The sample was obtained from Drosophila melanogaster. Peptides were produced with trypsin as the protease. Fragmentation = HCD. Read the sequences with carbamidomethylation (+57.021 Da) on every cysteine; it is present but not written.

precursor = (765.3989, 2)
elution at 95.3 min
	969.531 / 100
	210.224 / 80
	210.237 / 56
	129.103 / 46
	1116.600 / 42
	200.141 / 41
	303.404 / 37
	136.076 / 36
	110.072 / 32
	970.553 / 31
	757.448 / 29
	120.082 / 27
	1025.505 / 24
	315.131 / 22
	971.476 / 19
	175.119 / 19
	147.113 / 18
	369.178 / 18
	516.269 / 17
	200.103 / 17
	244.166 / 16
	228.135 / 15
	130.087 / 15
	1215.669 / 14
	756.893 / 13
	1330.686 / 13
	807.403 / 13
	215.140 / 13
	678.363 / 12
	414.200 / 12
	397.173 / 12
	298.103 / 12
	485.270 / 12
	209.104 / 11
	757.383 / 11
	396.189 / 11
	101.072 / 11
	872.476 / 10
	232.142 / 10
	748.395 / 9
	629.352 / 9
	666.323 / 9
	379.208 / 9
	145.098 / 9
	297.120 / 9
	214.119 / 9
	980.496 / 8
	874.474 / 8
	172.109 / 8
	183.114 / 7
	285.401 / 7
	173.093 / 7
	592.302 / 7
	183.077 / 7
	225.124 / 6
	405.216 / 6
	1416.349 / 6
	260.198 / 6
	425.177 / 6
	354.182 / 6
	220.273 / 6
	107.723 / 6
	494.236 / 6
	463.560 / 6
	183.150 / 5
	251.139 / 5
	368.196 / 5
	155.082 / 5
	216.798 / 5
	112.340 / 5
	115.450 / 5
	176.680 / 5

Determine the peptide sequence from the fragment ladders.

For precursor m/z 765.3989 and charge 2+: neutral mass 1528.783 Da.

y ladder as read from the C-terminus, with water plus a proton (19.018) as the base:
y1 175.119: +156.101 = R
y2 232.142: +57.023 = G
y3 379.208: +147.066 = F
y4 516.269: +137.061 = H
y5 629.352: +113.083 = L/I
y6 757.448: +128.096 = K
y7 872.476: +115.028 = D
y8 969.531: +97.055 = P
y9 1116.600: +147.069 = F
y10 1215.669: +99.069 = V
y11 1330.686: +115.017 = D
Beyond the last y ion, up to the whole peptide (MH+): 199.10 = tentatively A + Q, order unknown

b ladder, read from the N-terminal end, beginning with a proton (1.007):
b2 200.103: +199.096 = tentatively A + Q, order unknown
b3 315.131: +115.028 = D
b4 414.200: +99.069 = V

Sequence with mass gaps: [gap 199.096]DVFPDKLHFGR. I and L are not distinguished.

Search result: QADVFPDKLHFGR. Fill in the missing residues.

199.096 Da is QA, whose residues add up to 199.096.
Calculated mass 1528.779 Da; observed 1528.783 Da.

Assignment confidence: 99%
Interpreted peaks:
- y8, 969.531
- y9, 1116.600
- imm(H), 110.072
- y6, 757.448
- imm(F), 120.082
- b3, 315.131
- y1, 175.119
- y4, 516.269
- b2, 200.103
- y10, 1215.669
- prec-NH3++, 756.893
- y11, 1330.686
- b4, 414.200
- b4-NH3, 397.173
- b3-NH3, 298.103
- y8++, 485.270
- b4-H2O, 396.189
- a1, 101.072
- y7, 872.476
- y2, 232.142
- y5, 629.352
- y3, 379.208
- b3-H2O, 297.120
- a2, 172.109
- b2-NH3, 183.077